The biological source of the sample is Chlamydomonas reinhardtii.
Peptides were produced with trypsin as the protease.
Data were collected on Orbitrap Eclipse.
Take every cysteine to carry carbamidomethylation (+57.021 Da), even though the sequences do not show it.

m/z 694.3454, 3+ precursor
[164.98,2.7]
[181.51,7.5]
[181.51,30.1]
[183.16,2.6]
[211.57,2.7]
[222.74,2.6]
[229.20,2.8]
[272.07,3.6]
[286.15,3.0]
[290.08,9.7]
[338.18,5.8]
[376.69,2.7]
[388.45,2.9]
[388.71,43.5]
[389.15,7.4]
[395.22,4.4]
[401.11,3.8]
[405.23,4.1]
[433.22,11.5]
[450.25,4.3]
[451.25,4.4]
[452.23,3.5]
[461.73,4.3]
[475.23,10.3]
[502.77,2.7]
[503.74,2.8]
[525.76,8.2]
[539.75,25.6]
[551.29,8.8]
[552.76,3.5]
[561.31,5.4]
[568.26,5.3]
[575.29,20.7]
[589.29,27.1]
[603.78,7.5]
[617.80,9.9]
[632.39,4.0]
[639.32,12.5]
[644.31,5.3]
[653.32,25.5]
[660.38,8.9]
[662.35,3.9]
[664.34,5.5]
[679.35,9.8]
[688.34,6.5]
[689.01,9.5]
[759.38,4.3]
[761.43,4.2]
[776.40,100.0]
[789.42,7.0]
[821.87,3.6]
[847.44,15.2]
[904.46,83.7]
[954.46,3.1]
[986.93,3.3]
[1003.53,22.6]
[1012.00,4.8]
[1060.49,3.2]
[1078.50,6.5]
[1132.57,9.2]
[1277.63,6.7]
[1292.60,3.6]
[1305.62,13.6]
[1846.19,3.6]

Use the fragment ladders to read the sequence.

For the precursor at m/z 694.3454 in charge state 3+, the neutral mass is 2080.014 Da.

For the y series, read from the C-terminus and start from water plus a proton (19.018):
y2 338.18: +319.16 = a gap (could be R + Y, in either order)
y3 452.23: +114.05 = N
y4 551.29: +99.06 = V
y5 679.35: +128.06 = Q
y6 776.40: +97.05 = P
y7 847.44: +71.04 = A
y8 904.46: +57.02 = G
y9 1003.53: +99.07 = V
y10 1132.57: +129.04 = E
y11 1292.60: +160.03 = C(+57.02)
Gap between the last y ion and the whole peptide (MH+): 788.42 = a gap that this step does not resolve

Here is the b series, read from the N-terminus and starting from a proton (1.007):
b2 286.15: +285.14 = a gap (could be E + R, or V + W, in either order)
b3 433.22: +147.07 = F
b4 561.31: +128.09 = K
b5 660.38: +99.07 = V
b6 789.42: +129.04 = E
b8 1078.50: +289.08 = a gap (could be C(+57.02) + E, in either order)
b ion 1305.62: +227.12 = a gap (could be A + R, or L/I + N, or Q + V, in either order)

So far the sequence reads (285.14 Da)FKVECEVGAPQVN(319.16 Da), with masses in place of the unread parts.

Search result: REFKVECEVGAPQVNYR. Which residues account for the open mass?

RE accounts for the 285.14 gap (calc. 285.144).
YR accounts for the 319.16 gap (calc. 319.164).
The whole peptide comes to 2080.016 Da, against 2080.014 measured.

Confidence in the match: confident, 99%
Assignments:
  776.40 y6
  904.46 y8
  388.71 y6++
  589.29 b9++
  539.75 b8++
  653.32 b11++
  1003.53 y9
  847.44 y7
  1305.62 b11
  433.22 b3
  475.23 b7++
  617.80 b10++
  679.35 y5
  290.08 internal-EC
  1132.57 y10
  660.38 b5
  551.29 y4
  389.15 internal-VEC
  789.42 b6
  1277.63 a11
  1078.50 b8
  688.34 p-H2O+++
  338.18 y2
  561.31 b4
  644.31 b11-H2O++
  395.22 b6++
  759.38 y6-NH3
  761.43 a6
  405.23 a3
  632.39 a5
  272.07 internal-EC-H2O
  1292.60 y11
  452.23 y3
  1060.49 b8-H2O
  286.15 b2